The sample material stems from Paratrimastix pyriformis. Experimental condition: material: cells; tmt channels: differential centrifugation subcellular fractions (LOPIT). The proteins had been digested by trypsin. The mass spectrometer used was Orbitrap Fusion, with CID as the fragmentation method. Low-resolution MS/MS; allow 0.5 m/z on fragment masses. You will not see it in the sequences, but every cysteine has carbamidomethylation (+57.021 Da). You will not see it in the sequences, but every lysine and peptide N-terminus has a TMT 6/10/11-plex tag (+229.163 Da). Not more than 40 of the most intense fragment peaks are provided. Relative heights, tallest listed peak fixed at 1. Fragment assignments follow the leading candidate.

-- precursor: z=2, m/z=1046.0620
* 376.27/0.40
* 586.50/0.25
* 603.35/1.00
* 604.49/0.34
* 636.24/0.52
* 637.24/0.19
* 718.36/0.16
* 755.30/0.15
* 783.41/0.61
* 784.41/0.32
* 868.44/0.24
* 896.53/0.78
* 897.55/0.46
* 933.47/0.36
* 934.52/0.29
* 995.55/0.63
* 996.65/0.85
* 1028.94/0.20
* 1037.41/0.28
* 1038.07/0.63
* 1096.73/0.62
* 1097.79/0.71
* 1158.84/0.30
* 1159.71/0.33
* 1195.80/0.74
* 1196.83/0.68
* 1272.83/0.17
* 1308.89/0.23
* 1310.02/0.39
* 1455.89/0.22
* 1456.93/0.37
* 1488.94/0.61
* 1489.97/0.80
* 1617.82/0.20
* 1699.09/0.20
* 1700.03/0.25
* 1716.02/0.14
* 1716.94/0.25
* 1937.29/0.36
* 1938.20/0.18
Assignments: 376.27 (y1 +K) | 603.35 (y3 +QV) | 718.36 (y4 +D) | 933.47 (y6 +NT) | 1096.73 (y7 +Y) | 1195.80 (y8 +V) | 1308.89 (y9 +I) | 1455.89 (y10 +F) | 1699.09 (y12 +NE) | 636.24 (b3 +YNE) | 783.41 (b4 +F) | 896.53 (b5 +I) | 995.55 (b6 +V) | 1158.84 (b7 +Y) | 1272.83 (b8 +N) | 1488.94 (b10 +TD) | 1716.02 (b12 +QV) | 586.50 (y3-NH3) | 755.30 (a4) | 868.44 (a5) | 1037.41 (precursor-H2O 2+) | 604.49 (y3 isotope) | 637.24 (b3 isotope) | 784.41 (b4 isotope) | 897.55 (b5 isotope) | 1196.83 (y8 isotope) | 1700.03 (y12 isotope)
Likeliest peptide: YNEFIVYNTDQVK
Estimated probability: 0.99
Alternative assignments: -
Mods: only the fixed ones | Calculated mass: 2090.1090 Da | Precursor mass error: +0.2 ppm | Share of listed intensity explained: 66% | Backbone bonds with an ion: 10 of 12 | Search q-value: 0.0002 | Protein match: Poly [ADP-ribose] polymerase (PAPYR_5894, A0ABQ8UHS5) | Position in protein: 515-527 | Species: Paratrimastix pyriformis | Precursor neutral mass: 2090.109 Da